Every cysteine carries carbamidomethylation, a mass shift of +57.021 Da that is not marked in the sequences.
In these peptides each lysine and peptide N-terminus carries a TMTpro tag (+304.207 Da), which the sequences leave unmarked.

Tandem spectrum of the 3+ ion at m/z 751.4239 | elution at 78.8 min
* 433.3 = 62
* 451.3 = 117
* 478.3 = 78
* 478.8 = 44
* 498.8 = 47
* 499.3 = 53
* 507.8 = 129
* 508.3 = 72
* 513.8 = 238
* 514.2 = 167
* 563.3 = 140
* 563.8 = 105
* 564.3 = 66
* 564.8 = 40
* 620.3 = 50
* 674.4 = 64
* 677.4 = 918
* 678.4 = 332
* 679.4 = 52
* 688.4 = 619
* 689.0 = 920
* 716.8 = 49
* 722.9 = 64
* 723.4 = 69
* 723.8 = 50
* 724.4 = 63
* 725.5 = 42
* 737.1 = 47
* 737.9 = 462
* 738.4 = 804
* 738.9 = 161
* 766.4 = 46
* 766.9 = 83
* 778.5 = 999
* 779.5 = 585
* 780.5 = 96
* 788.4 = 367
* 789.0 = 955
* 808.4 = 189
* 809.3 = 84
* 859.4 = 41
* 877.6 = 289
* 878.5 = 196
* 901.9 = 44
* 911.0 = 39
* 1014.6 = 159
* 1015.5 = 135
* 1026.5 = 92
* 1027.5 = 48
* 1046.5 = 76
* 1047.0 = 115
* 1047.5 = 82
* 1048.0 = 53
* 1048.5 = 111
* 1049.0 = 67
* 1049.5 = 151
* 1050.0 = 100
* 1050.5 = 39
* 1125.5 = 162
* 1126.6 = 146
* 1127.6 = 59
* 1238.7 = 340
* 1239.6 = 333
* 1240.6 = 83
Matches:
  GAPYDFAVIHVTPEK 0.99
Chemical formula: C93[13C]14H164N20[15N]4O28
Theoretical neutral mass: 2251.2498 Da
Mass error: +0.0 ppm
Matched intensity: 59%
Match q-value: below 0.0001
Ion assignments:
* 433.3 = 62 (b2)
* 451.3 = 117 (y1)
* 478.3 = 78 (unassigned)
* 478.8 = 44 (unassigned)
* 498.8 = 47 (unassigned)
* 499.3 = 53 (unassigned)
* 507.8 = 129 (y6++)
* 508.3 = 72 (unassigned)
* 513.8 = 238 (b7++)
* 514.2 = 167 (unassigned)
* 563.3 = 140 (unassigned)
* 563.8 = 105 (b8++)
* 564.3 = 66 (unassigned)
* 564.8 = 40 (unassigned)
* 620.3 = 50 (unassigned)
* 674.4 = 64 (unassigned)
* 677.4 = 918 (y3)
* 678.4 = 332 (y3 13C)
* 679.4 = 52 (unassigned)
* 688.4 = 619 (b10++)
* 689.0 = 920 (unassigned)
* 716.8 = 49 (unassigned)
* 722.9 = 64 (y10++)
* 723.4 = 69 (unassigned)
* 723.8 = 50 (unassigned)
* 724.4 = 63 (unassigned)
* 725.5 = 42 (unassigned)
* 737.1 = 47 (unassigned)
* 737.9 = 462 (unassigned)
* 738.4 = 804 (b11++)
* 738.9 = 161 (unassigned)
* 766.4 = 46 (unassigned)
* 766.9 = 83 (unassigned)
* 778.5 = 999 (y4)
* 779.5 = 585 (y4 13C)
* 780.5 = 96 (unassigned)
* 788.4 = 367 (b12++)
* 789.0 = 955 (unassigned)
* 808.4 = 189 (b5)
* 809.3 = 84 (b5 13C)
* 859.4 = 41 (y5-H2O)
* 877.6 = 289 (y5)
* 878.5 = 196 (y5 13C)
* 901.9 = 44 (unassigned)
* 911.0 = 39 (unassigned)
* 1014.6 = 159 (y6)
* 1015.5 = 135 (unassigned)
* 1026.5 = 92 (b7)
* 1027.5 = 48 (b7 13C)
* 1046.5 = 76 (unassigned)
* 1047.0 = 115 (unassigned)
* 1047.5 = 82 (unassigned)
* 1048.0 = 53 (unassigned)
* 1048.5 = 111 (unassigned)
* 1049.0 = 67 (unassigned)
* 1049.5 = 151 (unassigned)
* 1050.0 = 100 (unassigned)
* 1050.5 = 39 (unassigned)
* 1125.5 = 162 (b8)
* 1126.6 = 146 (b8 13C)
* 1127.6 = 59 (unassigned)
* 1238.7 = 340 (b9)
* 1239.6 = 333 (b9 13C)
* 1240.6 = 83 (unassigned)

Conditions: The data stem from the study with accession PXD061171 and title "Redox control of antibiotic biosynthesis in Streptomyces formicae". The sample was obtained from Streptomyces formicae. Sample conditions: material: whole-cell biomass; medium: SFM agar; time: 5 days growth. enzyme=trypsin. These are CID spectra acquired on Orbitrap Eclipse. Low-resolution MS/MS; allow 0.5 m/z on fragment masses.